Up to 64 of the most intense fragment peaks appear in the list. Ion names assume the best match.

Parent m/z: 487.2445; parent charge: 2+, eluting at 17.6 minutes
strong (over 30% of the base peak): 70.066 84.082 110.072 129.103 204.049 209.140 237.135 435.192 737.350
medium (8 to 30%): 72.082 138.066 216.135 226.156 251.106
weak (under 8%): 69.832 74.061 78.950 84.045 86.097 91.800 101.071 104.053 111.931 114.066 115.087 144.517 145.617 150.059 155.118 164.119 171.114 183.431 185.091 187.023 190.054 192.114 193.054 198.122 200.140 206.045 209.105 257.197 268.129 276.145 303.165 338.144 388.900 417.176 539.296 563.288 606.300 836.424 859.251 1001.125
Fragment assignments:
150.059: y1
251.106: y2
435.192: y4
563.288: y5
737.350: y7
836.424: y8
237.135: b2
539.296: b5
417.176: y4-H2O
209.140: a2
185.091: internal-PS
198.122: internal-SK-H2O
216.135: internal-SK
226.156: internal-KP
303.165: internal-SSK
70.066: P immonium
72.082: V immonium
74.061: T immonium
84.082: K-NH3 immonium
104.053: M immonium
110.072: H immonium
Best match: HVSSKPSTM
Estimated probability: 99%
Molecular formula: C40H68N12O14S; Calculated mass: 972.4699 Da; Bond coverage: 6 of 8; From protein: Fatty acid CoA ligase Acsl3 (ACSL3, O95573); Position in protein: 4-12; Species: Homo sapiens; Order taken from the database: P6-S7

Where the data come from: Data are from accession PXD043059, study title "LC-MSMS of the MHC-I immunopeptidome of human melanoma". The biological source of the sample is Homo sapiens. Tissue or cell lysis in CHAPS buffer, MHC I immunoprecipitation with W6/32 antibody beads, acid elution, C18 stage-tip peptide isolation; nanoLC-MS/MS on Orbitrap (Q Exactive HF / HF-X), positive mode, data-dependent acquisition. Sample details: extract: MHC class I immunoprecipitated peptides. Data were acquired on peptides that had not been treated with a protease.